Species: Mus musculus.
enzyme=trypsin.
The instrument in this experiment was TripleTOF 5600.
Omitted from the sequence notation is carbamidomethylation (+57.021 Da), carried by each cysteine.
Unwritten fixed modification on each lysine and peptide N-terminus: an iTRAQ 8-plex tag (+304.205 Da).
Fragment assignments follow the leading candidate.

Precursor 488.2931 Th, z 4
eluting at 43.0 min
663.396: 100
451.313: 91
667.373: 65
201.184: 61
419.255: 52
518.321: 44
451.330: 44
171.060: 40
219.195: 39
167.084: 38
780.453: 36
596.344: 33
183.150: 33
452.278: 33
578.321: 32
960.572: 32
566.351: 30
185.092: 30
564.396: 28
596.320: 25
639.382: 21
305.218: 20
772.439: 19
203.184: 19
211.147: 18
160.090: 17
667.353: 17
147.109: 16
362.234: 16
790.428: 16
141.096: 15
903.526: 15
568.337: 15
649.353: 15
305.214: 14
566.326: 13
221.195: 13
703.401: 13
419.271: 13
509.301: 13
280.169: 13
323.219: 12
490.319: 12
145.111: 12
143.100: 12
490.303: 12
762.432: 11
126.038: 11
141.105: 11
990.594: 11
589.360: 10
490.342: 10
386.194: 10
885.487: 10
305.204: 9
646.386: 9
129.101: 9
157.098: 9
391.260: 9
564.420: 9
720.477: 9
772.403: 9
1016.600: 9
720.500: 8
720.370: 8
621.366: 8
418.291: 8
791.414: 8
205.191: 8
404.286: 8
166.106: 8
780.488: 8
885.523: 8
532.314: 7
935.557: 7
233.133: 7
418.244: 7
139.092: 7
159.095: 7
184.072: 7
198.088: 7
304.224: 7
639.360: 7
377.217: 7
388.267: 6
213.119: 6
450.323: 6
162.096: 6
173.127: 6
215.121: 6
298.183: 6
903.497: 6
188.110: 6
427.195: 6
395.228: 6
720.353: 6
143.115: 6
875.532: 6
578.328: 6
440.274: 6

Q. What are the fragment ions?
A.
305.214	intact tag
395.228	int. PIPS
451.313	y1+
452.278	b1+
509.301	b2+
566.351	y2+
568.337	a3+
578.321	b3-H2O+
596.344	b3+
649.353	b4-H2O+
663.396	y3+
667.373	b4+
762.432	b5-H2O+
780.453	b5+
960.572	y6+
990.594	b7+

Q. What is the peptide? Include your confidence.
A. FGSAIPIPSLPDK
P(correct): 99%